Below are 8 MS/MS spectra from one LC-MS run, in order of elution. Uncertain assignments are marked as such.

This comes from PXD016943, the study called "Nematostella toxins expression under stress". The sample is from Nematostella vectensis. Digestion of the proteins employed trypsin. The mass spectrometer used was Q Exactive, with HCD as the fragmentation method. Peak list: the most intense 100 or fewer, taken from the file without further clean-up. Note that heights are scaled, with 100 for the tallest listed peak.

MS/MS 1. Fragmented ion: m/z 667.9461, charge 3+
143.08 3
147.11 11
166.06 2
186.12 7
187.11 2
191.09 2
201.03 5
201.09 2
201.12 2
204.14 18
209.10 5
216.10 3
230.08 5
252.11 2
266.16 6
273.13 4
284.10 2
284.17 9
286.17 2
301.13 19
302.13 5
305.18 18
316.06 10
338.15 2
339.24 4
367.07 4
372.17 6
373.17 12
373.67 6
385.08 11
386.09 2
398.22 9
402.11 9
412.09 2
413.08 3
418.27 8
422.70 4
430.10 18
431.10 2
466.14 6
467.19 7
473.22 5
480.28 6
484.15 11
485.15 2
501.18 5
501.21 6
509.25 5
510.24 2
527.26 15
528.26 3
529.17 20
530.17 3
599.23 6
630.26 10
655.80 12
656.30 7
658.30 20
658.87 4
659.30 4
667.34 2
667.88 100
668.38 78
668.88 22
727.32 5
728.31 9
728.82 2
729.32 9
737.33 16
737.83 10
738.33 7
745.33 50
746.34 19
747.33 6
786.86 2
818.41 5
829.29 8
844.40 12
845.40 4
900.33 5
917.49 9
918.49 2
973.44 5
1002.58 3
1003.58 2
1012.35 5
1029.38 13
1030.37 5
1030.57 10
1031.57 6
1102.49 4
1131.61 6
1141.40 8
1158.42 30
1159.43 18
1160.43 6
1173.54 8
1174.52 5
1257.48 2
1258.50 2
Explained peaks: 147.11 [y1 +K] | 284.17 [y2 +H] | 398.22 [y3 +N] | 527.26 [y4 +E] | 658.30 [y5 +M] | 745.33 [y6 +S] | 373.17 [y6 2+] | 844.40 [y7 +V] | 422.70 [y7 2+] | 973.44 [y8 +E] | 1102.49 [y9 +E] | 655.80 [y11 2+ +HA] | 737.33 [y12 2+ +Y] | 786.86 [y13 2+ +V] | 201.03 [b2 +C(pyrocam)G] | 316.06 [b3 +D] | 430.10 [b4 +N] | 529.17 [b5 +V] | 829.29 [b7 +YH] | 900.33 [b8 +A] | 1029.38 [b9 +E] | 1158.42 [b10 +E] | 1257.48 [b11 +V] | 266.16 [y2-H2O] | 509.25 [y4-H2O] | 727.32 [y6-H2O] | 728.31 [y6-NH3] | 412.09 [b4-H2O] | 413.08 [b4-NH3] | 1012.35 [b9-NH3] | 1141.40 [b10-NH3] | 402.11 [a4] | 187.11 [internal VS] | 201.09 [internal AE] | 209.10 [internal HA] | 230.08 [internal DN] | 252.11 [internal NH] | 273.13 [internal YH-CO] | 301.13 [internal YH] | 338.15 [internal HAE] | 372.17 [internal YHA] | 467.19 [internal HAEE] | 501.21 [internal YHAE] | 302.13 [internal YH isotope] | 373.67 [y6 2+ isotope] | 528.26 [y4 isotope] | 530.17 [b5 isotope] | 656.30 [y11 2+ isotope] | 659.30 [y5 isotope] | 737.83 [y12 2+ isotope] | 738.33 [y12 2+ 2nd isotope] | 746.34 [y6 isotope] | 845.40 [y7 isotope] | 1159.43 [b10 isotope] | 1160.43 [b10 2nd isotope]
Sequence: C(pyrocam)GDNVYHAEEVSMENHK
How sure: 75%

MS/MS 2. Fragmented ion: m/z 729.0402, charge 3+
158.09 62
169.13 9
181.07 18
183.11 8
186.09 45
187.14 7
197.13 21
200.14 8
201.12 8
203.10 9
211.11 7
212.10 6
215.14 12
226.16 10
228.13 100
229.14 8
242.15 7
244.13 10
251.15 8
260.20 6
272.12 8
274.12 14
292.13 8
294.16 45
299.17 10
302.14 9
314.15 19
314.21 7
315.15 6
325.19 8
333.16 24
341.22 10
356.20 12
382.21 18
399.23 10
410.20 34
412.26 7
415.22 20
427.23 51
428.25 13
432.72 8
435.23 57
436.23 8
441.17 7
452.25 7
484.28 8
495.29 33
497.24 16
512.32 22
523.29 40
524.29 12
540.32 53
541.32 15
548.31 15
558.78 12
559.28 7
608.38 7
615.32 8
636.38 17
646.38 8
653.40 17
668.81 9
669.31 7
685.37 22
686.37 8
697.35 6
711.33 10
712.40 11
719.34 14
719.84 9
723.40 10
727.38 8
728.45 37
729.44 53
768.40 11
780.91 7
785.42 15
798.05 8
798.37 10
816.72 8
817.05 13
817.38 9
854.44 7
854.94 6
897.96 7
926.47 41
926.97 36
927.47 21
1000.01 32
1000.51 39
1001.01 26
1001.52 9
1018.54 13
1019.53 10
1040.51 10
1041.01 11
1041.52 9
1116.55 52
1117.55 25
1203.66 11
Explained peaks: 260.20 [y2 +LK] | 646.38 [y5 +EEK] | 1018.54 [y9] | 1203.66 [y11 +GK] | 723.40 [y13 2+ +LE] | 780.91 [y14 2+ +D] | 854.44 [y15 2+ +F] | 897.96 [y16 2+ +S] | 926.47 [y17 2+ +G] | 1000.01 [y18 2+ +F] | 186.09 [b2 +NA] | 333.16 [b3 +F] | 315.15 [b3-H2O] | 158.09 [a2] | 274.12 [internal FGS-H2O] | 292.13 [internal FGS] | 854.94 [y15 2+ isotope] | 926.97 [y17 2+ isotope] | 927.47 [y17 2+ 2nd isotope] | 1000.51 [y18 2+ isotope] | 1001.01 [y18 2+ 2nd isotope]
Sequence: NAFGSFDLEGKGSIDEEKLK via the M+1 peak
How sure: 99%
Calculated monoisotopic mass: 2183.0746 Da | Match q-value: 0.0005 | Species: Nematostella vectensis | Order taken from the database: N1-A2, L8-E9, G10-K11, G12-D15, E16-K18, L19-K20

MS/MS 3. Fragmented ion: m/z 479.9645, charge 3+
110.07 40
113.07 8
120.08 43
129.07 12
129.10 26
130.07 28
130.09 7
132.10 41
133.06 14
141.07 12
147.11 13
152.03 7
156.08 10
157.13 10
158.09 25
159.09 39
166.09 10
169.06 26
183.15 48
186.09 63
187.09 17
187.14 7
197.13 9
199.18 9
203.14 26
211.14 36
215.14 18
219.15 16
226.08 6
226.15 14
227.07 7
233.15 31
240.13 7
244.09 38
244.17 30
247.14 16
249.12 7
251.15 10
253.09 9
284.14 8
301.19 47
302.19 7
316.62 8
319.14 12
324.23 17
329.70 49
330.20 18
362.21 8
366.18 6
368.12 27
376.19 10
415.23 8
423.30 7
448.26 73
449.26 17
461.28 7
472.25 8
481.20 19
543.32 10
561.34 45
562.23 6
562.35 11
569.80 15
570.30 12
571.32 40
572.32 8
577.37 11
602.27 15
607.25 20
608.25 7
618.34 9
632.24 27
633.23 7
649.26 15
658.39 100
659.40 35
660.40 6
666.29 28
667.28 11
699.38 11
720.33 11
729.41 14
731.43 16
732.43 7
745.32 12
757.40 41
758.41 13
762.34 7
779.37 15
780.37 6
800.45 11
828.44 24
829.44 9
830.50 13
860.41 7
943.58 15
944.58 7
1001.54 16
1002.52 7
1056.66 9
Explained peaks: 147.11 [y1 +K] | 618.34 [y5] | 731.43 [y6 +I] | 830.50 [y7 +V] | 943.58 [y8 +L] | 1056.66 [y9 +L] | 577.37 [y10 2+ +P] | 186.09 [b2 +GQ] | 129.10 [y1-H2O] | 130.09 [y1-NH3] | 169.06 [b2-NH3] | 158.09 [a2] | 944.58 [y8 isotope]
Sequence: GQVPLLVIDDKIK
How sure: 90%
Calculated monoisotopic mass: 1436.8603 Da | Precursor error: +7.9 ppm | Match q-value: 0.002 | Order taken from the database: G1-Q2, D9-I12

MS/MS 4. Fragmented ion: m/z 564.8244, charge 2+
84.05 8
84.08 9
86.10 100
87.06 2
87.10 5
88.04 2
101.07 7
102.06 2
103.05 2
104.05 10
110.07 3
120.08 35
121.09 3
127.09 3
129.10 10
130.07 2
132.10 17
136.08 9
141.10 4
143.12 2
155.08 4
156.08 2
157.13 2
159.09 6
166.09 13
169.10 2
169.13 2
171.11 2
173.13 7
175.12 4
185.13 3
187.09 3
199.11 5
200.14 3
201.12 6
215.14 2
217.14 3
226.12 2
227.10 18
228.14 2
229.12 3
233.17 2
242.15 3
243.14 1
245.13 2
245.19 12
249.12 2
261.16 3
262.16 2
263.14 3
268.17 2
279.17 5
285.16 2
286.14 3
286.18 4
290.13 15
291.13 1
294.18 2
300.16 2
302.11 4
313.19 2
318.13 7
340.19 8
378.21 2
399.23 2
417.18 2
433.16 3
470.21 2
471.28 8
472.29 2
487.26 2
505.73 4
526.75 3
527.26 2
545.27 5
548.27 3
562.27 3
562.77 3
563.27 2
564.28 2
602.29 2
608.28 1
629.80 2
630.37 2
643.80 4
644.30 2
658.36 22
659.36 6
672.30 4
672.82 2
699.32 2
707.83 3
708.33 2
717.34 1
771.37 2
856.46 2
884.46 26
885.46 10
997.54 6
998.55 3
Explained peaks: 132.10 [y1 +L] | 245.19 [y2 +L] | 471.28 [y4 +PE] | 545.27 [b5] | 658.36 [b6 +I] | 378.21 [b7 2+ +P] | 884.46 [b8 +E] | 997.54 [b9 +L] | 630.37 [a6] | 856.46 [a8] | 286.14 [internal GEV] | 340.19 [internal IPE] | 399.23 [internal GEVI] | 417.18 [internal MGEV] | 84.05 [immonium E-H2O] | 84.08 [immonium K-NH3] | 86.10 [immonium L/I] | 102.06 [immonium E] | 104.05 [immonium M] | 87.10 [immonium L/I isotope] | 472.29 [y4 isotope] | 659.36 [b6 isotope] | 885.46 [b8 isotope] | 998.55 [b9 isotope]
Sequence: KMGEVIPELL
How sure: 95%
Calculated monoisotopic mass: 1127.6260 Da | Precursor error: +7.3 ppm | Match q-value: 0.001 | Order taken from the database: K1-V5

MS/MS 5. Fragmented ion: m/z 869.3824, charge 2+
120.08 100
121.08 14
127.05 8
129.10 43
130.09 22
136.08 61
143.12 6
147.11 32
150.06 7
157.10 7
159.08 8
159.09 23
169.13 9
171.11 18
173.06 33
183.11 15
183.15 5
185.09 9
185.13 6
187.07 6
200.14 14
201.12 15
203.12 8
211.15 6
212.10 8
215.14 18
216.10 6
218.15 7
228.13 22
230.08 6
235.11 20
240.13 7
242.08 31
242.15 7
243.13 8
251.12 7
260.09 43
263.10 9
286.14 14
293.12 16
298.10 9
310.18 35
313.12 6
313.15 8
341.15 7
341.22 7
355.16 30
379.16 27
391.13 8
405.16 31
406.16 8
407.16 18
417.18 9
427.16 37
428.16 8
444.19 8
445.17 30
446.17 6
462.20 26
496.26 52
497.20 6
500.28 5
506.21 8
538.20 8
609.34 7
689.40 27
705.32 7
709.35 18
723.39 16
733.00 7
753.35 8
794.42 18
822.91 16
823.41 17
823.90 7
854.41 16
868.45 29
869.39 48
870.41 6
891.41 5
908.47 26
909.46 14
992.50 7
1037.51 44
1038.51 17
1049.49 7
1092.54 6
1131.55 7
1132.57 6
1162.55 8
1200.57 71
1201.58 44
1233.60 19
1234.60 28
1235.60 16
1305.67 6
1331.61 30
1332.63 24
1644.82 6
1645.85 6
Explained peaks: 147.11 [y1 +K] | 310.18 [y2 +Y] | 496.26 [y3 +W] | 609.34 [y4 +L] | 723.39 [y5 +N] | 794.42 [y6 +A] | 908.47 [y7 +N] | 1037.51 [y8 +E] | 1200.57 [y9 +Y] | 1331.61 [y10 +M] | 260.09 [b3 +GSD] | 407.16 [b4 +F] | 538.20 [b5 +M] | 129.10 [y1-H2O] | 130.09 [y1-NH3] | 127.05 [b2-H2O] | 242.08 [b3-H2O] | 379.16 [a4] | 869.39 [prec 2+] | 200.14 [internal NL-CO] | 228.13 [internal NL] | 235.11 [internal DF-CO] | 263.10 [internal DF] | 293.12 [internal YE] | 120.08 [immonium F] | 136.08 [immonium Y] | 159.09 [immonium W] | 121.08 [immonium F isotope] | 909.46 [y7 isotope] | 1038.51 [y8 isotope] | 1201.58 [y9 isotope]
Sequence: GSDFMYENANLWYK
How sure: 90%
Calculated monoisotopic mass: 1736.7505 Da | Precursor error: -0.1 ppm | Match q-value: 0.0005 | Species: Nematostella vectensis | Order taken from the database: G1-D3

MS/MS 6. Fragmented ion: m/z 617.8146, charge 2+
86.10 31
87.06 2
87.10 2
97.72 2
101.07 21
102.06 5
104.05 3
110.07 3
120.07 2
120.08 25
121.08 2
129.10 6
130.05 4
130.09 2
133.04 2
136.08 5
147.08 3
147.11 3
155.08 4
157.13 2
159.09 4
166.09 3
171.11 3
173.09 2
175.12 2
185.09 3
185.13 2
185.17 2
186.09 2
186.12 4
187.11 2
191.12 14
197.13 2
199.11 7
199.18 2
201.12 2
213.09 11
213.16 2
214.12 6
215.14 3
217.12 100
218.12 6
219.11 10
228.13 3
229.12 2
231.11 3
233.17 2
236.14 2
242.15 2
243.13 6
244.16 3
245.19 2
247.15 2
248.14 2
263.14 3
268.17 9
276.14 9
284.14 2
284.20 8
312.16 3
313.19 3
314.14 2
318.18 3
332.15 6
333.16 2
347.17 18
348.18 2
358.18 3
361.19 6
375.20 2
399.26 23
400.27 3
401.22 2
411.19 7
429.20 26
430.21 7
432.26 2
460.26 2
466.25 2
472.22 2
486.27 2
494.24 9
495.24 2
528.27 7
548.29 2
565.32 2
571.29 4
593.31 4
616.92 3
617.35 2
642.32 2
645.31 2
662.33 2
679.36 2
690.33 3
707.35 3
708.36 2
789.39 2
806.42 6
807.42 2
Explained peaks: 120.07 [y1 +T] | 217.12 [y2 +P] | 332.15 [y3 +D] | 429.20 [y4 +P] | 528.27 [y5 +V] | 219.11 [b2 +AF] | 347.17 [b3 +Q] | 494.24 [b4 +F] | 593.31 [b5 +V] | 707.35 [b6 +N] | 806.42 [b7 +V] | 102.06 [y1-H2O] | 199.11 [y2-H2O] | 314.14 [y3-H2O] | 411.19 [y4-H2O] | 690.33 [b6-NH3] | 789.39 [b7-NH3] | 191.12 [a2] | 466.25 [a4] | 565.32 [a5] | 679.36 [a6] | 185.09 [internal PD-CO] | 186.12 [internal VN-CO] | 197.13 [internal VP] | 213.09 [internal PD] | 214.12 [internal VN] | 247.15 [internal FV] | 248.14 [internal FQ-CO] | 276.14 [internal FQ] | 312.16 [internal VPD] | 313.19 [internal VNV] | 361.19 [internal FVN] | 375.20 [internal QFV] | 460.26 [internal FVNV] | 87.06 [immonium N] | 101.07 [immonium Q] | 120.08 [immonium F] | 121.08 [immonium F isotope] | 218.12 [y2 isotope] | 348.18 [b3 isotope] | 430.21 [y4 isotope] | 495.24 [b4 isotope] | 708.36 [b6 isotope]
Sequence: AFQFVNVPDPT
How sure: 99%
Calculated monoisotopic mass: 1233.6030 Da | Precursor error: +9.4 ppm | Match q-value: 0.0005 | Species: Nematostella vectensis | Order taken from the database: A1-F2

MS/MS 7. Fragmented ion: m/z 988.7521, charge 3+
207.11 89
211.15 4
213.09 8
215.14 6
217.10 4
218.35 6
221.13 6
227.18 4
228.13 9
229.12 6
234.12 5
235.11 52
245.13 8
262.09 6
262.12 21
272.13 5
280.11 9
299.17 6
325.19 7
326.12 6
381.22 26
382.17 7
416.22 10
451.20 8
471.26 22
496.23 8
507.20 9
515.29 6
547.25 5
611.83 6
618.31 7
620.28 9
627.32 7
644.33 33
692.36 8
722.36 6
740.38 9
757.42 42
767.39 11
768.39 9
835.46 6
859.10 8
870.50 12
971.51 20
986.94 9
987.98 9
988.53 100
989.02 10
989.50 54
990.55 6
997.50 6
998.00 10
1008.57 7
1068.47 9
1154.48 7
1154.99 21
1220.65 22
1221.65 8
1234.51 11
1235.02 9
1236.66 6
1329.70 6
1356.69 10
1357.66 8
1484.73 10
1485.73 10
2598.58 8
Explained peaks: 381.22 [y3 +AYK] | 496.23 [y4 +D] | 767.39 [y7 +GTL] | 1008.57 [y9 +LK] | 1220.65 [y11 +PD] | 692.36 [y12 2+ +Y] | 986.94 [y17 2+] | 1068.47 [y18 2+ +Y] | 1154.48 [y20 2+ +GD] | 235.11 [b2 +SF] | 382.17 [b3 +F] | 1234.51 [b21 2+] | 990.55 [y9-H2O] | 217.10 [b2-H2O] | 207.11 [a2] | 768.39 [y7 isotope] | 1154.99 [y20 2+ isotope] | 1221.65 [y11 isotope] | 1235.02 [b21 2+ isotope]
Sequence: SFFNC(cam)GDYDDEDDYPDLKGTLDAYK via the M+1 peak
How sure: 85%
Calculated monoisotopic mass: 2962.2127 Da | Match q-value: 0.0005 | Species: Nematostella vectensis | Order taken from the database: S1-F2, N4-C5, G6-D7, D9-D13, P15-D16, L17-K18, G19-L21, A23-K25

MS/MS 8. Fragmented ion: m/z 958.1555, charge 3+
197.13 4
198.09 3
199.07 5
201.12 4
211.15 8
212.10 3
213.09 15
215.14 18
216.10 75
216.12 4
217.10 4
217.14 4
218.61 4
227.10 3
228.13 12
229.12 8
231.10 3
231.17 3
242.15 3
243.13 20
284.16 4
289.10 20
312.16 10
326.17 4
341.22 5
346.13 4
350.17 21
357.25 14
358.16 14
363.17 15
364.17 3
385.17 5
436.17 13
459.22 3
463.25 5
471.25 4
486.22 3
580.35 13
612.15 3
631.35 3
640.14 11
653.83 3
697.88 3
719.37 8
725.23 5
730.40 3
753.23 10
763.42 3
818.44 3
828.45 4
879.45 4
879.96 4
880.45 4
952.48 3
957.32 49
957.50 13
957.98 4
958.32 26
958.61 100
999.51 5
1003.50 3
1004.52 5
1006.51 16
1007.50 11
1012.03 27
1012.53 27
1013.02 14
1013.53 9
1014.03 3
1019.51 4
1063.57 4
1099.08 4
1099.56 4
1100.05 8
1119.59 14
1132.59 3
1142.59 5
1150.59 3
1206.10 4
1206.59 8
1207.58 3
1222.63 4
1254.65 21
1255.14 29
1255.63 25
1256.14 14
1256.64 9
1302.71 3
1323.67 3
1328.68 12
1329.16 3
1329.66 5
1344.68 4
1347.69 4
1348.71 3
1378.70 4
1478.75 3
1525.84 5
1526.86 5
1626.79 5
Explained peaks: 719.37 [y5] | 818.44 [y6 +V] | 1019.51 [y8 +NS] | 1132.59 [y9 +L] | 1302.71 [y11 +GL] | 879.45 [y15 2+] | 1012.03 [y18 2+ +PPA] | 1099.08 [y20 2+ +SS] | 1206.10 [y22 2+ +DV] | 1254.65 [y23 2+ +P] | 216.10 [b2 +SQ] | 363.17 [b3 +F] | 1003.50 [y18-NH3 2+] | 198.09 [b2-H2O] | 199.07 [b2-NH3] | 312.16 [internal PDV] | 341.22 [internal LLN] | 486.22 [internal PDVSS] | 217.10 [b2 isotope] | 364.17 [b3 isotope] | 1012.53 [y18 2+ isotope] | 1013.02 [y18 2+ 2nd isotope] | 1013.53 [y18 2+ 3rd isotope] | 1206.59 [y22 2+ isotope]
Sequence: SQFPDVSSPPAPKDDGLLNSVWNLMR via the M+2 peak
How sure: 90%
Calculated monoisotopic mass: 2869.4069 Da | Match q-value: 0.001 | Species: Nematostella vectensis | Order taken from the database: S1-Q2, D5-V6, P9-A11, P12-D15, G16-L17, N19-S20, W22-R26